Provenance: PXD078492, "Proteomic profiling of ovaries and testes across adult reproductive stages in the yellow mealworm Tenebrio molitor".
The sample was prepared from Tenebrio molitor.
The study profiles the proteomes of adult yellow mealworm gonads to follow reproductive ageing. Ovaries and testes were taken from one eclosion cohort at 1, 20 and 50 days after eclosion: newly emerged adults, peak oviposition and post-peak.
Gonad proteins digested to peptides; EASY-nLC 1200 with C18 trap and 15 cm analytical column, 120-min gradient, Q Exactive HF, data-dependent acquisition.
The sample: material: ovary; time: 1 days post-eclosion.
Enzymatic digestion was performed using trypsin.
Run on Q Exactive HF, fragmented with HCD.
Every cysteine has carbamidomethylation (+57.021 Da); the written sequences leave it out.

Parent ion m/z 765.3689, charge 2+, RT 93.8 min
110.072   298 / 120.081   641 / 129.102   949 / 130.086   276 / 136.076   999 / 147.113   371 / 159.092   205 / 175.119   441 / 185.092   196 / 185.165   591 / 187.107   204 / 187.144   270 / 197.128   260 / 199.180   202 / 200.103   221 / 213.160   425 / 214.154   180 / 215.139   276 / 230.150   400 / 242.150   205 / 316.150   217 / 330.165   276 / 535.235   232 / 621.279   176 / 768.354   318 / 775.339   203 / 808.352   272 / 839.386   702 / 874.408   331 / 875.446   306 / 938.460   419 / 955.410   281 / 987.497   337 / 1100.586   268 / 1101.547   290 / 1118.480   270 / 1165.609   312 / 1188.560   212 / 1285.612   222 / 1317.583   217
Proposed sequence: LVAQYFSWSGEDK
Confidence in the match: 99%
Chemical formula: C71H100N16O22
Monoisotopic mass: 1528.7198 Da
Mass error: +2.2 ppm
Measured neutral mass: 1528.723 Da
Order not shown by the fragments: L1-V2, A3-Q4, S7-W8, S9-D12
Assigned peaks: imm. Y = 136.076 | y1-H2O = 129.102 | imm. F = 120.081 | a2 = 185.165 | b2 = 213.160 | y1 = 147.113 | y8 = 955.410 | y1-NH3 = 130.086 | y7 = 808.352 | y9 = 1118.480 | y5 = 535.235 | y11 = 1317.583 | imm. W = 159.092